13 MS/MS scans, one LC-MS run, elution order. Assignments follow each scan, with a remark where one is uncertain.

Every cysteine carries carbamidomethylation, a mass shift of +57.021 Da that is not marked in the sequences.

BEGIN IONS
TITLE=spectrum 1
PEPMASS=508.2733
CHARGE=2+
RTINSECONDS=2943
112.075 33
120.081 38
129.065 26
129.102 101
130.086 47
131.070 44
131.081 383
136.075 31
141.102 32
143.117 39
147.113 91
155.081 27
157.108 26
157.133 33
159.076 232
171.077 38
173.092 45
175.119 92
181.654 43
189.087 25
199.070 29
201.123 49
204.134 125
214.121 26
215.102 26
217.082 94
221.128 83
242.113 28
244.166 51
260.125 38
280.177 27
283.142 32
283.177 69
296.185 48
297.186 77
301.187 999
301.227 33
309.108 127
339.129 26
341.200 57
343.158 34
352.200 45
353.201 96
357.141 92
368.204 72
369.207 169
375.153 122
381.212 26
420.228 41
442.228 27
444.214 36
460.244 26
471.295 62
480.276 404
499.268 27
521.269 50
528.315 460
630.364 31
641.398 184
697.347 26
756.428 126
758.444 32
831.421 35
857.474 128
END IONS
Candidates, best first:
1. SATDIGGLPGK [50%]
2. SATDLGGLPGK [50%]
The sequence fits with Ile and with Leu.
Interpreted peaks, taking the likeliest candidate:
147.113 y1
204.134 y2
301.187 y3
471.295 y5
528.315 y6
641.398 y7
756.428 y8
857.474 y9
159.076 b2
260.125 b3
375.153 b4
129.102 y1-H2O
130.086 y1-NH3
283.177 y3-H2O
420.228 y9-H2O(2+)
242.113 b3-H2O
357.141 b4-H2O
697.347 b8-H2O
131.081 a2
499.268 p-H2O(2+)
155.081 PG internal
173.092 AT internal
189.087 TD-CO internal
199.070 TD-H2O internal
217.082 TD internal

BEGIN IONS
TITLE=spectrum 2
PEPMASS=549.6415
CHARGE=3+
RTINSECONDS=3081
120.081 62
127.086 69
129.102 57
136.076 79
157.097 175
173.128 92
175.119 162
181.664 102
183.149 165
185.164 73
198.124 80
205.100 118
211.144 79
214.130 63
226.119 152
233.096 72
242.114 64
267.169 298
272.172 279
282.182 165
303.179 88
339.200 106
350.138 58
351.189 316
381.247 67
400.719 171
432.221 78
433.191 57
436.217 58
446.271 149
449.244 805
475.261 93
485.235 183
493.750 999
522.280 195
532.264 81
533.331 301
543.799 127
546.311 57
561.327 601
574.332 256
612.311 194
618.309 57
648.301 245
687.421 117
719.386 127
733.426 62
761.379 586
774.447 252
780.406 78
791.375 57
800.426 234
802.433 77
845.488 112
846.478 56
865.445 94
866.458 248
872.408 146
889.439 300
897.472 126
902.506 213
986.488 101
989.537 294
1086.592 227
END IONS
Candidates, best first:
1. GRHPLPSGASLQATVR [99%]
Mods: none | Precursor error: +0.9 ppm
Interpreted peaks:
175.119 y1
446.271 y4
574.332 y5
687.421 y6
774.447 y7
845.488 y8
902.506 y9
989.537 y10
1086.592 y11
543.799 y11(2+)
214.130 b2
351.189 b3
561.327 b5
802.433 b8
533.331 a5
242.114 PSG internal

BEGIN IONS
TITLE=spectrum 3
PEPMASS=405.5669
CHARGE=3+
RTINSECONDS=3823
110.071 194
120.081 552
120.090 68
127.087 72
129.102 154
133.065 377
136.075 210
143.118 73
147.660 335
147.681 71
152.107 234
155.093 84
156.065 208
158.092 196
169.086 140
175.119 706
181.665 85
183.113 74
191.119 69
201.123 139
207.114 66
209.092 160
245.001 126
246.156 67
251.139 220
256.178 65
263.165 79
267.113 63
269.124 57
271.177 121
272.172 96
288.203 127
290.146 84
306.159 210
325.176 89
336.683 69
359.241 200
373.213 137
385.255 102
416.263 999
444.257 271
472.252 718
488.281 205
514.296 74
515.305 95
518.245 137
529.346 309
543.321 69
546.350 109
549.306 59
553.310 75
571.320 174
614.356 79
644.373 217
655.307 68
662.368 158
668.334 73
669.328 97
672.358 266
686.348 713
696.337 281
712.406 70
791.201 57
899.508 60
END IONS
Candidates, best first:
1. RVSEVDLGALR [99%]
Mods: none | Precursor error: +0.8 ppm
Interpreted peaks:
175.119 y1
288.203 y2
359.241 y3
416.263 y4
529.346 y5
644.373 y6
256.178 b2
472.252 b4
571.320 b5
686.348 b6
158.092 y1-NH3
271.177 y2-NH3
120.081 b2-NH3(2+)
553.310 b5-H2O
668.334 b6-H2O
444.257 a4
543.321 a5

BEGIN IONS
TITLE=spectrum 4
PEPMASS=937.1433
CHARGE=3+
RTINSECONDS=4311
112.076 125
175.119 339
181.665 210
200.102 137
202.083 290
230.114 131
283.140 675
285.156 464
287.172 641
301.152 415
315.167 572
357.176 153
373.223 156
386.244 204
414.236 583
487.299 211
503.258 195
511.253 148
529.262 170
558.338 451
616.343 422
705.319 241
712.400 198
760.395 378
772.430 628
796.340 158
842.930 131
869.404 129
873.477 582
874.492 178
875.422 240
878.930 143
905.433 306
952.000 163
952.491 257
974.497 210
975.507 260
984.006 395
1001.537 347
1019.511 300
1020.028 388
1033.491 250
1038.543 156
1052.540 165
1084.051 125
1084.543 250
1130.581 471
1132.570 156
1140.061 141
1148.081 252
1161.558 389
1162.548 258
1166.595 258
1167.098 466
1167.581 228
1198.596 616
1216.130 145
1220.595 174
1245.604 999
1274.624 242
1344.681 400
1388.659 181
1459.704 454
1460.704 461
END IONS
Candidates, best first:
1. SGGIVTQEAPIHVSNVM[Oxidation]VVDSDGKPTR [99%]
Mods: oxidation on M17 | Precursor error: +0.2 ppm
Interpreted peaks:
175.119 y1
373.223 y3
558.338 y5
760.395 y7
875.422 y8
974.497 y9
1220.595 y11
878.930 y16(2+)
984.006 y18(2+)
1019.511 y19(2+)
1084.051 y20(2+)
1148.081 y21(2+)
1198.596 y22(2+)
202.083 b3
315.167 b4
414.236 b5
975.507 y18-NH3(2+)
1166.595 y22-CH4SO(2+)
287.172 a4
1084.543 y20(2+) 13C
1167.098 y22-CH4SO(2+) 13C
Apparently also in the isolation window: ATQIDVDEQTGVEQLAR (2+), giving b3 301.152, y4 487.299, b5 529.262, y5 616.343, y7 772.430, y8 873.477, y9 1001.537, y10 1130.581, y11 1245.604, y12 1344.681, y13 1459.704

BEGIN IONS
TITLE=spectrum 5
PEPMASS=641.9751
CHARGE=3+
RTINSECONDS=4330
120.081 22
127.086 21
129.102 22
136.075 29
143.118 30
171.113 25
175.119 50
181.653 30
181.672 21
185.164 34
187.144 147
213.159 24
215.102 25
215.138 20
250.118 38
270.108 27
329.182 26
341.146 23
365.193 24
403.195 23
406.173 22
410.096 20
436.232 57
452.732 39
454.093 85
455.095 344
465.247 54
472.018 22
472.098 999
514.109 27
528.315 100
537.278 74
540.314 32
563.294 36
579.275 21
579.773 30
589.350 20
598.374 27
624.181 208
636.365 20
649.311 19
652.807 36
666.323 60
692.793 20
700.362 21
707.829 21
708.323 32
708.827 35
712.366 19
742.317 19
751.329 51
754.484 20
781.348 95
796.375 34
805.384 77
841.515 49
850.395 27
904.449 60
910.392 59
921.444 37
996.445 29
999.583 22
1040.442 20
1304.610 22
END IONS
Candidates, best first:
1. TINYQFGDVDAHGAM[Oxidation]IR [90%]
Mods: oxidation on M15 | Precursor error: +4.7 ppm
Interpreted peaks:
175.119 y1
563.294 y5
700.362 y6
579.275 y11(2+)
1304.610 y12
652.807 y12(2+)
215.138 b2
329.182 b3
707.829 y13-H2O(2+)
708.323 y13-NH3(2+)
187.144 a2
120.081 imm F
136.075 imm Y
579.773 y11(2+) 13C
708.827 y13-NH3(2+) 13C
Apparently also in the isolation window: HVEVPDQVVAVGDDAM[Oxidation]VK (3+), giving b4 465.247, y7 751.329, b7 805.384, y8 850.395, b8 904.449

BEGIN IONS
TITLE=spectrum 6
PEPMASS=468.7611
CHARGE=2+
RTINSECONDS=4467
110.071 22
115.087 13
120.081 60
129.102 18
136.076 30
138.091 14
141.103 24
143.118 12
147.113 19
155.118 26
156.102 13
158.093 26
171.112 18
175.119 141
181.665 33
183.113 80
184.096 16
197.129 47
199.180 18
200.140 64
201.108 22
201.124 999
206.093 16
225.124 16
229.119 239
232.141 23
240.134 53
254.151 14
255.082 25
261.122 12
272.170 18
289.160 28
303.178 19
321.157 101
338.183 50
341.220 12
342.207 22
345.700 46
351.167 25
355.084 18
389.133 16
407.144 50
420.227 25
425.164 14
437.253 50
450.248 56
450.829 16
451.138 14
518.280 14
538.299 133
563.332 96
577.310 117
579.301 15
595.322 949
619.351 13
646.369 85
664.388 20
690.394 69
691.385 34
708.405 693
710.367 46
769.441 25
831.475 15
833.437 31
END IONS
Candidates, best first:
1. DLLGTVYR [99%]
Mods: none | Precursor error: +0.0 ppm
Interpreted peaks:
175.119 y1
338.183 y2
437.253 y3
538.299 y4
595.322 y5
708.405 y6
229.119 b2
342.207 b3
158.093 y1-NH3
321.157 y2-NH3
420.227 y3-NH3
577.310 y5-H2O
289.160 y5-H2O(2+)
690.394 y6-H2O
691.385 y6-NH3
345.700 y6-H2O(2+)
201.124 a2
143.118 LG-CO internal
171.112 LG internal
136.076 imm Y

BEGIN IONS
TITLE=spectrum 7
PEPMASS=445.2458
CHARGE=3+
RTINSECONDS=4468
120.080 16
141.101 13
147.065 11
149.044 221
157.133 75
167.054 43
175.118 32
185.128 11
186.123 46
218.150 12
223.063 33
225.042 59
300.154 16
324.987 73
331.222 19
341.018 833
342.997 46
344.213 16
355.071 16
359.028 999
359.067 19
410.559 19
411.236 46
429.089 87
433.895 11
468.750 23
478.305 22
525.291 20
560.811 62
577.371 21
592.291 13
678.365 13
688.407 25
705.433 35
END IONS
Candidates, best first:
1. NVALDLVYDRR [90%]
Mods: none | Precursor error: +0.4 ppm
Interpreted peaks:
175.118 y1
331.222 y2
411.236 y6(2+)
468.750 y7(2+)
525.291 y8(2+)
560.811 y9(2+)
592.291 y4-NH3
186.123 a2

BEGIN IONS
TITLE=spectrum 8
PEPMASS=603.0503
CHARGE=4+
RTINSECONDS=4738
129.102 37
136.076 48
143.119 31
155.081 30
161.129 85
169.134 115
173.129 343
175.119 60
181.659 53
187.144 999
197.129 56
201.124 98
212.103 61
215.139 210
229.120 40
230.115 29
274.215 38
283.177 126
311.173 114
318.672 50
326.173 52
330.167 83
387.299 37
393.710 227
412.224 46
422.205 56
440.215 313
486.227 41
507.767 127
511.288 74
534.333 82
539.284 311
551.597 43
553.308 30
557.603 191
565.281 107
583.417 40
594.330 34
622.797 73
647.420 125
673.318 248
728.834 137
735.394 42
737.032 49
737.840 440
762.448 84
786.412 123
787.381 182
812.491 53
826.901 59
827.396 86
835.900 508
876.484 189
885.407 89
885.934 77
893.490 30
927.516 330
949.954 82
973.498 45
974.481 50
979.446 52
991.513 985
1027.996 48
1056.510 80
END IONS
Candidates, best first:
1. TVPGGVEVPVETDDIDHFGNRR [99%]
Mods: none | Precursor error: +0.0 ppm
Interpreted peaks:
175.119 y1
786.412 y6
393.710 y6(2+)
507.767 y8(2+)
565.281 y9(2+)
622.797 y10(2+)
673.318 y11(2+)
737.840 y12(2+)
787.381 y13(2+)
835.900 y14(2+)
557.603 y14(3+)
949.954 y16(2+)
1027.996 y18(2+)
1056.510 y19(2+)
737.032 y20(3+)
201.124 b2
412.224 b5
511.288 b6
728.834 y12-H2O(2+)
826.901 y14-H2O(2+)
173.129 a2
212.103 PGG internal
311.173 VPGG internal
326.173 EVP internal
330.167 VET internal
440.215 PGGVE internal
539.284 PGGVEV internal
827.396 y14-H2O(2+) 13C

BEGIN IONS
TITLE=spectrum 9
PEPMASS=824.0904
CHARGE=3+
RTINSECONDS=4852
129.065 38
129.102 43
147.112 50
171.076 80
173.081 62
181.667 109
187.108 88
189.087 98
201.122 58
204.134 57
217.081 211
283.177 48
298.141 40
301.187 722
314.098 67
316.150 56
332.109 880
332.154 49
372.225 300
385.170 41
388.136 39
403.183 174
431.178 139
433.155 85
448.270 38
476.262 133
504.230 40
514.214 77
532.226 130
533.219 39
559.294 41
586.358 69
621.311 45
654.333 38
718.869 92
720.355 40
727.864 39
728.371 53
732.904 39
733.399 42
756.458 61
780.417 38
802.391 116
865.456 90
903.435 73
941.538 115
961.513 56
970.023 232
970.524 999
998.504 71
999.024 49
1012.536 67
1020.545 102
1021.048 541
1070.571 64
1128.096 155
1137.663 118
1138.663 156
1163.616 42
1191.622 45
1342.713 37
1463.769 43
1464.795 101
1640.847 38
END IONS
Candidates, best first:
1. TDDVTPLGAHPNDPVGQGITIAPGK [99%]
Mods: none | Precursor error: -0.2 ppm
Interpreted peaks:
147.112 y1
204.134 y2
301.187 y3
372.225 y4
586.358 y6
756.458 y8
941.538 y10
1137.663 y12
970.023 y20(2+)
1020.545 y21(2+)
217.081 b2
332.109 b3
431.178 b4
532.226 b5
129.102 y1-H2O
187.108 y2-NH3
283.177 y3-H2O
961.513 y20-NH3(2+)
314.098 b3-H2O
514.214 b5-H2O
189.087 a2
403.183 a4
504.230 a5
129.065 GA internal
201.122 VT internal
298.141 DVT-H2O internal
316.150 DVT internal
476.262 PLGAH internal
1138.663 y12 13C

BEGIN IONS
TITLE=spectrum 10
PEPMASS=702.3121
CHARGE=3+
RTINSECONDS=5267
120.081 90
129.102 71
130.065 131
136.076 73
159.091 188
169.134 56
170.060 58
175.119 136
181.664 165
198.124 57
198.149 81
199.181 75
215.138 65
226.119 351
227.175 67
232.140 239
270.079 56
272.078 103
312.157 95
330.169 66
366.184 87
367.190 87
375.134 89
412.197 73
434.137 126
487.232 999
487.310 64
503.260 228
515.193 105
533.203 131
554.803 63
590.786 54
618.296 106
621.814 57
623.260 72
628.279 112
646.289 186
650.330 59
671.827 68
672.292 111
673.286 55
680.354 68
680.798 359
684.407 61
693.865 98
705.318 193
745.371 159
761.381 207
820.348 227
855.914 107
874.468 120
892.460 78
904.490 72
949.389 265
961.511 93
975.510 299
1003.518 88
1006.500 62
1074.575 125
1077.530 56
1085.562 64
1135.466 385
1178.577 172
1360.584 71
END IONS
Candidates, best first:
1. SACDVLVPQWEDSDGVDGR [99%]
Mods: only the fixed ones | Precursor error: -1.1 ppm
Interpreted peaks:
175.119 y1
232.140 y2
503.260 y5
705.318 y7
820.348 y8
949.389 y9
1135.466 y10
1360.584 y12
680.798 y12(2+)
434.137 b4
533.203 b5
646.289 b6
623.260 y11-H2O(2+)
515.193 b5-H2O
628.279 b6-H2O
618.296 a6
375.134 CDV internal
412.197 PQW internal
159.091 imm W
Apparently also in the isolation window: LLTANFEEAVAAR (2+), giving b2 227.175, y8 892.460, y9 1006.500, y10 1077.530, y11 1178.577

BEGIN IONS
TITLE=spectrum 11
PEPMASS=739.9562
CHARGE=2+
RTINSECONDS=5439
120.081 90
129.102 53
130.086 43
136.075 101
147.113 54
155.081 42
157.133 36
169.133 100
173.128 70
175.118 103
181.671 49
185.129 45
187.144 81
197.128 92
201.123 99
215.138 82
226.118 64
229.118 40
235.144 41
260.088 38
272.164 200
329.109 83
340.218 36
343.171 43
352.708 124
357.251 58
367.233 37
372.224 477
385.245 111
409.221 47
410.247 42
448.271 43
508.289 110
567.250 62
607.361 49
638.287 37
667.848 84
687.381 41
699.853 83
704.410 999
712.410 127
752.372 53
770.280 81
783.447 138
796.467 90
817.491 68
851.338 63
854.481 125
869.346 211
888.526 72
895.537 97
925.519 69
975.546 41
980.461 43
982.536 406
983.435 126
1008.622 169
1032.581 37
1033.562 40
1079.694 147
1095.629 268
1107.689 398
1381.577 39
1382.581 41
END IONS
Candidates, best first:
1. RADLVIGAVLVPGAK [90%]
Mods: none | Precursor error: -0.1 ppm
Interpreted peaks:
147.113 y1
372.224 y4
343.171 b3
796.467 b8
895.537 b9
448.271 b9(2+)
1008.622 b10
1107.689 b11
129.102 y1-H2O
130.086 y1-NH3
201.123 y2-NH3
1079.694 a11
226.118 PGA internal
367.233 LVPG internal
Apparently also in the isolation window: EVDHCEVISDGSAIPVVSFR (3+), giving y1 175.118, b2 229.118, y3 409.221, y4 508.289, y5 607.361, y6 704.410, b6 770.280, y7 817.491, b7 869.346, y8 888.526, y10 1032.581

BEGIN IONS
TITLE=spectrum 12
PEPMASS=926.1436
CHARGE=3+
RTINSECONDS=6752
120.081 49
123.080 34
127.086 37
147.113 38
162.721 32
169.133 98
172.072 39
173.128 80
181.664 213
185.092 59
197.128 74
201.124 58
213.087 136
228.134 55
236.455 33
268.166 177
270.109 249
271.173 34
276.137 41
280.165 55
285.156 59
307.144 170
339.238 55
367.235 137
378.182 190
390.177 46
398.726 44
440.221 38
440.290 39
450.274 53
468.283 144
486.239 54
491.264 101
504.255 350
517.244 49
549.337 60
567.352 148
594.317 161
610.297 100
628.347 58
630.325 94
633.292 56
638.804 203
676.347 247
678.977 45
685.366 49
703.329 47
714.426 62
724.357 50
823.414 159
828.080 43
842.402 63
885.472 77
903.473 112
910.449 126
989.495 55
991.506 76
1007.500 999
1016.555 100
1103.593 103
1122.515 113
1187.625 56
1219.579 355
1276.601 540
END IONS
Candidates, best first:
1. VTPVAVFNGFAINGIGPDPSFGQIACK [99%]
Mods: only the fixed ones | Precursor error: +1.3 ppm
Interpreted peaks:
147.113 y1
307.144 y2
378.182 y3
491.264 y4
676.347 y6
823.414 y7
910.449 y8
1007.500 y9
504.255 y9(2+)
1219.579 y11
610.297 y11(2+)
1276.601 y12
638.804 y12(2+)
201.124 b2
468.283 b5
567.352 b6
714.426 b7
1103.593 b11
989.495 y9-H2O
280.165 b3-H2O
450.274 b5-H2O
549.337 b6-H2O
173.128 a2
440.290 a5
169.133 PV-CO internal
172.072 NG internal
185.092 PS internal
197.128 PV internal
213.087 PD internal
228.134 IN internal
268.166 PVA internal
270.109 GPD internal
276.137 GFA internal
285.156 ING internal
367.235 PVAV internal
390.177 NGFA internal
517.244 PSFGQ internal
628.347 PVAVFN internal
630.325 PSFGQI internal
120.081 imm F

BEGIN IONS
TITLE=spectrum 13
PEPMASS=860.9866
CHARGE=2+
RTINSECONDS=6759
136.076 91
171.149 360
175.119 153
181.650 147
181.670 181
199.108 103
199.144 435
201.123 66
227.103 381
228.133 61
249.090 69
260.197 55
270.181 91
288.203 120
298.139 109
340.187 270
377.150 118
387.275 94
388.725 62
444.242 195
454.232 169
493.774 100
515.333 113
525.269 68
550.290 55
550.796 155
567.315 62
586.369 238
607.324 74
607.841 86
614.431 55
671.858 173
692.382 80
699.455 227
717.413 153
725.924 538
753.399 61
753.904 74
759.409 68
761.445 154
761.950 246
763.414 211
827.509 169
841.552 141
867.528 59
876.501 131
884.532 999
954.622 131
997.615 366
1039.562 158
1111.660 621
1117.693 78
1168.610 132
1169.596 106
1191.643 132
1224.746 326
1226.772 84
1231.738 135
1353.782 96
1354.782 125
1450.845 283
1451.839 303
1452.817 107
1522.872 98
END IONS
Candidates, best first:
1. TM[Oxidation]QLNYLGAVQLILK [90%]
Mods: oxidation on M2 | Precursor error: -0.4 ppm
Interpreted peaks:
260.197 y2
614.431 y5
841.552 y8
954.622 y9
1117.693 y10
1231.738 y11
249.090 b2
377.150 b3
136.076 imm Y
Apparently also in the isolation window: VVAPELNLGQLAQVLR (2+), giving y1 175.119, b2 199.144, b3 270.181, y2 288.203, y4 515.333, y5 586.369, y6 699.455, y7 827.509, y8 884.532, y9 997.615, y10 1111.660, y11 1224.746, y12 1353.782, y13 1450.845

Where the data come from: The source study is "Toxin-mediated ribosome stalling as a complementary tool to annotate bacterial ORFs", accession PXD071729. Material from Mycobacterium tuberculosis H37Rv was analysed. enzyme=trypsin. Tandem mass spectra were obtained on Orbitrap Eclipse.